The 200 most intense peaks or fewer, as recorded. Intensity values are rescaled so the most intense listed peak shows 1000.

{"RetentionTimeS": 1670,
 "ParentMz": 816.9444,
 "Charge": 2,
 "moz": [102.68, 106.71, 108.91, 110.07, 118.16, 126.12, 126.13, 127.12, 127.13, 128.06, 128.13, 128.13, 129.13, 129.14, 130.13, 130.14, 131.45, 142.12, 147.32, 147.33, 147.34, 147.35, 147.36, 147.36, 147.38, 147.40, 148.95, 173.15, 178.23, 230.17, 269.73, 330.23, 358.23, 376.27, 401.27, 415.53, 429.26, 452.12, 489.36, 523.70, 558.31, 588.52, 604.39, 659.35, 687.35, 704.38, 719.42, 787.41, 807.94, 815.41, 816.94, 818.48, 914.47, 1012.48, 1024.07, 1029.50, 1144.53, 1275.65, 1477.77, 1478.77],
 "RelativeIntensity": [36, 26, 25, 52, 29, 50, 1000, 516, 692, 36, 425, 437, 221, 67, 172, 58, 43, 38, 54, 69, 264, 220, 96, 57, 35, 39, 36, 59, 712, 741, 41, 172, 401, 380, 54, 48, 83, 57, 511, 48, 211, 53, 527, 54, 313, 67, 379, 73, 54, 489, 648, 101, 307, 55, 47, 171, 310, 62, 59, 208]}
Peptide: (+229.16)-QAEEQVN(+0.98)DLK(+229.16) (confidence 99%)
Modifications: a TMT 6/10/11-plex tag on the N-terminus, deamidation on N7 and a TMT 6/10/11-plex tag on K10
Elemental formula: C64[13C]8H119N15[15N]2O25
Theoretical neutral mass: 1631.8772 Da
Precursor mass error: -1.8 ppm
Bonds covered: 8 of 9
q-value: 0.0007
Protein match: Nucleoprotein TPR (Tpr, F1MA98)
Location: 943-952
Taxon: Rattus norvegicus
Stretches of unproven order: Q5-V6
Identified fragments: 126.12 [reporter ion], 126.13 [reporter ion], 127.12 [reporter ion], 127.13 [reporter ion], 128.13 [reporter ion], 128.13 [reporter ion], 129.13 [reporter ion], 129.14 [reporter ion], 130.13 [reporter ion], 130.14 [reporter ion], 230.17 [cleaved tag], 330.23 [a1], 358.23 [b1], 376.27 [y1], 401.27 [a2], 429.26 [b2], 489.36 [y2], 558.31 [b3], 604.39 [y3], 659.35 [a4], 687.35 [b4], 719.42 [y4], 807.94 [prec-H2O++], 816.94 [prec++], 914.47 [b6], 1012.48 [b7-NH3], 1029.50 [b7], 1144.53 [b8], 1275.65 [y9]

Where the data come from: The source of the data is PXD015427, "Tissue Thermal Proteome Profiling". Species of origin: Rattus norvegicus. Protease: trypsin. Fragment spectra were generated by HCD and measured on Q Exactive.